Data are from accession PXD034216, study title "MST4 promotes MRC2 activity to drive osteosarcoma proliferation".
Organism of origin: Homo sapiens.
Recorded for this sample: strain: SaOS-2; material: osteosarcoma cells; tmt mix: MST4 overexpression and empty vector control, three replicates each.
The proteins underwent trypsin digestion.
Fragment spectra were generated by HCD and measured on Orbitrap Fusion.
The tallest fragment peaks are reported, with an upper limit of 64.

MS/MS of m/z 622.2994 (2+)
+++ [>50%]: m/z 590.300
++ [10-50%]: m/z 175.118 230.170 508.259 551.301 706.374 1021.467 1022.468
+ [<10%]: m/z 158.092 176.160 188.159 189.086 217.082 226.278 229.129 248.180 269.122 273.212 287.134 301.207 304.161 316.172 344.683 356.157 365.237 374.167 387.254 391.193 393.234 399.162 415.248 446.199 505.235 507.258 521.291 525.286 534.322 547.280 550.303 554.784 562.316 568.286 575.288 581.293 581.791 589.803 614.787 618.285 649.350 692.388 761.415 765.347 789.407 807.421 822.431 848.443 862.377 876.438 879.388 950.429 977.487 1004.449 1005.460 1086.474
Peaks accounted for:
y1+	175.12
y2+	304.16
y3+	391.19
b1+	301.21
b2+	415.25
b3+	562.32
b4+	649.35
b5+	706.37
y1-NH3+	158.09
y2-NH3+	287.13
y3-NH3+	374.17
y6-CH4SO+	618.29
y7-CH4SO+	765.35
y8-CH4SO+	879.39
b6-CH4SO+	789.41
b7-CH4SO+	876.44
a1+	273.21
a2+	387.25
a3+	534.32
precursor-CH4SO++	590.30
intact tag	230.17
Interpretation: (+229.16)-ANFSGM(+15.99)SER
Assignment confidence: almost certain
PTMs: a TMT 6/10/11-plex tag on the N-terminus and oxidation on M6; Elemental formula: C48[13C]4H83N14[15N]O18S; Precursor error: -1.9 ppm; Share of listed intensity explained: 56%; Cleavages seen: 8 of 8; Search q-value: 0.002; Protein: Plasminogen activator inhibitor 2 (SERPINB2, P05120); Location: 338-346; Observed mass: 1242.584 Da